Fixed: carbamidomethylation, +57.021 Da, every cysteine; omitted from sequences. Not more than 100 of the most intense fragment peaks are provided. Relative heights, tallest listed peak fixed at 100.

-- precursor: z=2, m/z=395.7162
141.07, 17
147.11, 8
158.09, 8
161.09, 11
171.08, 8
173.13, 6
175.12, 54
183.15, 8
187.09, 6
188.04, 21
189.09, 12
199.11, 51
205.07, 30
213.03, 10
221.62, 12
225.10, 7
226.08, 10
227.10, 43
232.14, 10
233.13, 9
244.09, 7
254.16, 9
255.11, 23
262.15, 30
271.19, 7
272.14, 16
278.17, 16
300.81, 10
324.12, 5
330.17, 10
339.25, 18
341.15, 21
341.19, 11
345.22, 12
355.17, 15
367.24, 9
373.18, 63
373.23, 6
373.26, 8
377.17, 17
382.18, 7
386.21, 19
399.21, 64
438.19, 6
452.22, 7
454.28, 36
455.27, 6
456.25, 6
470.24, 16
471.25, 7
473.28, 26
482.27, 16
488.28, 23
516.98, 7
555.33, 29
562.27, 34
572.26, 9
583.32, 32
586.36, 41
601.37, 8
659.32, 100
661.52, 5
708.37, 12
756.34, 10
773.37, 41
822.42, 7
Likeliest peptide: GM[Oxidation]IQLGR [99%]
Mods: oxidation on M2
Explained intensity: 17%
Source protein: Complement component C9 (C9, Q62930)
Position in protein: 301-307
Protein's organism: Rattus norvegicus
Observed mass: 789.418 Da
Residues whose order the peaks leave open: G1-M2
Interpreted peaks: 175.12 = y1; 232.14 = y2; 345.22 = y3; 473.28 = y4; 586.36 = y5; 205.07 = b2; 158.09 = y1-NH3; 455.27 = y4-H2O; 456.25 = y4-NH3; 141.07 = b2-CH4SO

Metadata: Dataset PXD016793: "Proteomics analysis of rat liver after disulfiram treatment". The sample was taken from Rattus norvegicus. Recorded for this sample: strain: Sprague-Dawley; material: liver; treatment: disulfiram; dose: 100 mg/kg body weight; medium: standard diet; time: 12 weeks. For digestion, trypsin was used. Peptides were fragmented with HCD and the spectra were recorded on Q Exactive.